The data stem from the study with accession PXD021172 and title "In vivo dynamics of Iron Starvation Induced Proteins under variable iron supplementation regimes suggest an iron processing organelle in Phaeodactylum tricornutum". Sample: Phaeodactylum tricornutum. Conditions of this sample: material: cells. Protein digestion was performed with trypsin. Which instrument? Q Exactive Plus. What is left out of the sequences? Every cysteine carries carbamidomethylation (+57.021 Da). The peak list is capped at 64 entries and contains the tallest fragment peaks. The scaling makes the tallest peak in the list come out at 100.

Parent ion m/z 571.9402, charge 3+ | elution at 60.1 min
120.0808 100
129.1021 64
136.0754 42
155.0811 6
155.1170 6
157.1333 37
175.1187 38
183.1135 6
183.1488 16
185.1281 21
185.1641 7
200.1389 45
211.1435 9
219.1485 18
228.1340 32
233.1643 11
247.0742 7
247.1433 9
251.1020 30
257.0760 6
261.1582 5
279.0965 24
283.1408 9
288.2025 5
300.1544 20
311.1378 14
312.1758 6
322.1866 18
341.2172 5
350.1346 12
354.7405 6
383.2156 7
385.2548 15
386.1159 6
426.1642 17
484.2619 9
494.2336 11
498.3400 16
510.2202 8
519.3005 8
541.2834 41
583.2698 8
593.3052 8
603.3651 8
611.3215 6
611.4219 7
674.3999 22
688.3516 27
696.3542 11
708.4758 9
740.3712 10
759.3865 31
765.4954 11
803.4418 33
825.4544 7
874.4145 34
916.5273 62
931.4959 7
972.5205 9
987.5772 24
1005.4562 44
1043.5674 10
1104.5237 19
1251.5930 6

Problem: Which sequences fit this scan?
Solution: LADYFVMDAFGTAHR 0.99

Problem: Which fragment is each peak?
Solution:
- 175.1187: y1
- 312.1758: y2
- 383.2156: y3
- 484.2619: y4
- 541.2834: y5
- 688.3516: y6
- 759.3865: y7
- 874.4145: y8
- 1005.4562: y9
- 1104.5237: y10
- 1251.5930: y11
- 185.1281: b2
- 300.1544: b3
- 157.1333: a2
- 219.1485: internal FV-CO
- 247.0742: internal MD
- 247.1433: internal FV
- 251.1020: internal DY-CO
- 279.0965: internal DY
- 311.1378: internal YF
- 350.1346: internal ADY
- 426.1642: internal DYF
- 120.0808: F immonium
- 136.0754: Y immonium

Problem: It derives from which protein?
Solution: Phosphoglycerate kinase (PGK2, Q9LLY5), residues 188 to 202.

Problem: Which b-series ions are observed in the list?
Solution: b2 and b3.